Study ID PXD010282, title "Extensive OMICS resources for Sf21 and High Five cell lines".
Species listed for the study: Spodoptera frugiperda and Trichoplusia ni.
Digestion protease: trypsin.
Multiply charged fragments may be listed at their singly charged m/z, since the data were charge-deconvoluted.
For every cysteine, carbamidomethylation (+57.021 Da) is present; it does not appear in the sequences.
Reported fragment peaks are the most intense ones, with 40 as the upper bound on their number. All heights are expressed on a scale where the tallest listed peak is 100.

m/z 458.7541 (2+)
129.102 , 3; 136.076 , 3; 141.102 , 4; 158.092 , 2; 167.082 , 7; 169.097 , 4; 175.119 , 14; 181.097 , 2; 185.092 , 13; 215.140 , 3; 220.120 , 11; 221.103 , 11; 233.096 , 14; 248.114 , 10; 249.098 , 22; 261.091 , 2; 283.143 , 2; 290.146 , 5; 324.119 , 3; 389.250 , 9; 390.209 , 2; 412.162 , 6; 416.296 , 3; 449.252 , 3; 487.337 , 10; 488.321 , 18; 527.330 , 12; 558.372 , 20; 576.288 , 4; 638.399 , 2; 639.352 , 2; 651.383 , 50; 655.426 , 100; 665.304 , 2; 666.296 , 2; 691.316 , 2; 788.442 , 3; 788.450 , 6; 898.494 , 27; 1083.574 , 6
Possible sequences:
* QHYVTIR (prob. 99%)
Mods: none | Elemental formula: C41H65N13O11 | Share of listed intensity explained: 32% | Cleavages seen: 5 of 6 | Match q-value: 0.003 | From protein: Pentatricopeptide repeat-containing protein 2, mitochondrial-like (LOC113504744, A0A7E5WRQ0)
Fragment assignments:
175.119 → y1 +R
389.250 → y3 +TI
488.321 → y4 +V
651.383 → y5 +Y
788.442 → y6 +H
158.092 → y1-NH3
248.114 → b2-H2O
249.098 → b2-NH3
412.162 → b3-NH3
136.076 → imm. Y